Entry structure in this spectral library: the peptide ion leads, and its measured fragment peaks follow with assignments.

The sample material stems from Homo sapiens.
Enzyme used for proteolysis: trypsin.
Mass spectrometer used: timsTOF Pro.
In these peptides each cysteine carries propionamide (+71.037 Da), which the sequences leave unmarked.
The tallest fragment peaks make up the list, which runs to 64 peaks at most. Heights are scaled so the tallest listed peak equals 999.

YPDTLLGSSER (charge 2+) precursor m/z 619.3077
174.755 98
289.158 97
305.160 163
314.135 123 internal PDT
322.189 145
328.189 215
346.147 137
358.142 110 b3-H2O
370.123 124
409.212 130
418.205 107
437.730 101
459.188 151 b4-H2O
476.179 103
478.232 181 y4
501.757 242
510.765 106
519.263 482
520.255 108
520.774 165
529.277 135
535.253 690 y5
535.297 546
537.273 105
537.774 514 y10++
538.282 557
554.283 100
562.292 140
583.243 99
587.804 133
610.301 98 p-H2O++
610.809 110
611.286 124
633.335 123
634.367 407
648.297 382
648.336 683 y6
734.380 129
735.388 155
759.417 118
761.421 461 y7
763.410 485
774.383 118
779.337 537
832.404 122
833.410 257
851.430 120
862.462 297 y8
865.400 178
883.462 324
892.457 443
910.374 999
912.371 105
934.502 114
941.475 150
977.489 433 y9
1009.441 200
1020.509 262
1040.538 103
1074.544 197 y10
1089.544 99
1107.539 202
1108.576 109
1126.481 110
Estimated confidence: 99%